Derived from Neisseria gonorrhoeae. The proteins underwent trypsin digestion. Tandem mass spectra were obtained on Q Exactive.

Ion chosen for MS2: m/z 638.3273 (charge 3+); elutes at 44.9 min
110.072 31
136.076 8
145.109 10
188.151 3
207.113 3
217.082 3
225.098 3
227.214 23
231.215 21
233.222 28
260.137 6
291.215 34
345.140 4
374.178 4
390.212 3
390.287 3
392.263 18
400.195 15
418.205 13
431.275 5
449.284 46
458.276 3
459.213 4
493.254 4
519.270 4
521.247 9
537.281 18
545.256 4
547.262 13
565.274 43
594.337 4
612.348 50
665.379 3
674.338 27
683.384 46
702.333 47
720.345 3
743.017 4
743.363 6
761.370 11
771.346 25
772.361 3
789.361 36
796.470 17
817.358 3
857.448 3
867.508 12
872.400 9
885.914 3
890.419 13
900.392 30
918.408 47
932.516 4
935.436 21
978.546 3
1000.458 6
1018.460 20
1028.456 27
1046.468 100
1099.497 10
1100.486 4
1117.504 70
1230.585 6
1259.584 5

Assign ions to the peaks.
- 291.22: y1
- 392.26: y2
- 449.28: y3
- 612.35: y4
- 683.38: y5
- 796.47: y6
- 867.51: y7
- 260.14: b1
- 418.21: b3
- 565.27: b4
- 702.33: b5
- 789.36: b6
- 918.41: b7
- 1046.47: b8
- 1117.50: b9
- 1230.59: b10
- 431.28: y3-18
- 594.34: y4-18
- 665.38: y5-18
- 978.55: y8-17
- 400.20: b3-18
- 547.26: b4-18
- 900.39: b7-18
- 1028.46: b8-18
- 1099.50: b9-18
- 1100.49: b9-17
- 390.21: a3
- 537.28: a4
- 674.34: a5
- 761.37: a6
- 890.42: a7
- 217.08: internal SE
- 225.10: internal HS
- 345.14: internal SEQ
- 110.07: immonium H
- 136.08: immonium Y
- 145.11: intact tag

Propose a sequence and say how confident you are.
(itraq4)-N(deam)GTFHSEQALAYGTK(itraq4)
How sure: 0.99

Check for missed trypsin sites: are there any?
Missed sites: 0.

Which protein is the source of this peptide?
Succinate--CoA ligase [ADP-forming] subunit alpha (sucD, A0A6L2XK19), residues 20 to 34; number of other genes with the same peptide: 1.

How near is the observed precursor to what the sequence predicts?
Since the calculated m/z is 638.3263, the error works out to +1.6 ppm.